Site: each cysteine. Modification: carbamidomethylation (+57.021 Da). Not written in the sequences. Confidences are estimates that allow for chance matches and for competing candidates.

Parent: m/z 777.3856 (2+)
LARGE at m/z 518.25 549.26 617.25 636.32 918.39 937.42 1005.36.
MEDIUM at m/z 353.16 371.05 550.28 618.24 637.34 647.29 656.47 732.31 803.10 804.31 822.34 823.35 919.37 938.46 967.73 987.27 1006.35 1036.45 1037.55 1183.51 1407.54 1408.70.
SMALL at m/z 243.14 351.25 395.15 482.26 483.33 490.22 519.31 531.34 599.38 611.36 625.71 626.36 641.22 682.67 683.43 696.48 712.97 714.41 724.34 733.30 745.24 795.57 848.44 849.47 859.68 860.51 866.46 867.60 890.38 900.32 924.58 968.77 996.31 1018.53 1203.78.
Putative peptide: [Formyl]-TIQFVDWSPTGFK
Conf.: 90%
Runners-up: none close
Formula: C74H104N16O21
Theoretical neutral mass: 1552.7562 Da
Cleavages seen: 10 of 12
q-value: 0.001
Observed mass: 1552.757 Da
Fragment matches: b(2) = 243.14, y(3) = 351.25, b(3)-H2O = 353.16, b(3) = 371.05, a(4) = 490.22, b(4) = 518.25, b(4) 13C = 519.31, y(5) = 549.26, y(5) 13C = 550.28, b(5)-H2O = 599.38, b(5) = 617.25, y(6) = 636.32, y(6) 13C = 637.34, y(12)²⁺ = 712.97, b(6)-H2O = 714.41, b(6) = 732.31, b(6) 13C = 733.30, y(7) = 822.34, y(7) 13C = 823.35, a(7) = 890.38, b(7)-H2O = 900.32, b(7) = 918.39, y(8) = 937.42, y(8) 13C = 938.46, b(8)-H2O = 987.27, b(8) = 1005.36, b(8) 13C = 1006.35, y(9)-H2O = 1018.53, y(9) = 1036.45, y(9) 13C = 1037.55, y(10) = 1183.51, b(12) = 1407.54, b(12) 13C = 1408.70

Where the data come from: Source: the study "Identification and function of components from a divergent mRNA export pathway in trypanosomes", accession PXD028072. Biological source: Trypanosoma cruzi Dm28c. Recorded for this sample: strain: Dm28c; genotype: wild type. Enzyme used for proteolysis: trypsin. Note that the instrument was LTQ Orbitrap XL ETD. The fragment scans are low resolution (about ±0.5 m/z).